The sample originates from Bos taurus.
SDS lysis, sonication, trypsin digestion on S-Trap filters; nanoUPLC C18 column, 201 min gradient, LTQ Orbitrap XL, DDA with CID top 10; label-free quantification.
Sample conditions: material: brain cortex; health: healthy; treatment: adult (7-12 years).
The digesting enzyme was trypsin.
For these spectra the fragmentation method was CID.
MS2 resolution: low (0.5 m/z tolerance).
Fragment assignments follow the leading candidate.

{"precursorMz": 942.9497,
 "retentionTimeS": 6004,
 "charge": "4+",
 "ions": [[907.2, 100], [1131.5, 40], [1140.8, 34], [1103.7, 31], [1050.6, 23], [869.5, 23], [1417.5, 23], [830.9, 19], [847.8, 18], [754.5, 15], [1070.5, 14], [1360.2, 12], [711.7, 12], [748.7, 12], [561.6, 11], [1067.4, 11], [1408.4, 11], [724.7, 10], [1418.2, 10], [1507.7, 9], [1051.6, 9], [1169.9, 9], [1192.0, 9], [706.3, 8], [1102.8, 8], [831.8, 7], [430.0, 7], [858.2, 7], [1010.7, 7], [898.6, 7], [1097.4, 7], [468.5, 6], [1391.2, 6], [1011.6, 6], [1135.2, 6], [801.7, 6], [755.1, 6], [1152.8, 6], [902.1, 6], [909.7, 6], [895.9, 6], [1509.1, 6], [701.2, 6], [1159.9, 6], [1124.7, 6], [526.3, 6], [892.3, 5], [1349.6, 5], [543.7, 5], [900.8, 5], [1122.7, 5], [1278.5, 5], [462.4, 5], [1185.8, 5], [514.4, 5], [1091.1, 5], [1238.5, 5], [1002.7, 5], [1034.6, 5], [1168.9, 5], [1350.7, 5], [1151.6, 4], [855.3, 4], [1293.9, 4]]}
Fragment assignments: y4 = 462.4; y5 +V = 561.6; y6 +Y = 724.7; y8 2+ +PN = 468.5; y9 +D = 1050.6; y14 = 1507.7; y32 3+ = 1192.0; b10 = 1122.7; b15 2+ = 847.8; b18 2+ +PDN = 1010.7; b19 2+ +L = 1067.4; b20 2+ +Q = 1131.5; b21 2+ +G = 1159.9; b23 3+ +GD = 830.9; b24 3+ +D = 869.5; b25 3+ +L = 907.2; b26 2+ +D = 1417.5; b31 3+ = 1140.8; b32 3+ +S = 1169.9; b26-H2O 2+ = 1408.4; y14 2+ or b20 3+ = 754.5; y9 iso1 = 1051.6
Top candidate: HGGYKPTDEHKTDLNPDNLQGGDDLDPNYVLSSR at M+1
Est. probability: 40%
Alternative assignments: HGGYKPTDEHKTDLNPDN[Deamidated]LQGGDDLDPNYVLSSR (prob. 20%); HGGYKPTDEHKTDLN[Deamidated]PDNLQGGDDLDPNYVLSSR (prob. 20%); HGGYKPTDEHKTDLNPDNLQ[Deamidated]GGDDLDPNYVLSSR (prob. 5%)
Protein match: Creatine kinase B-type (CKB, Q5EA61)
Position in protein: 97-130
Organism: Bos taurus
Neutral mass: 3767.770 Da (M+1 peak)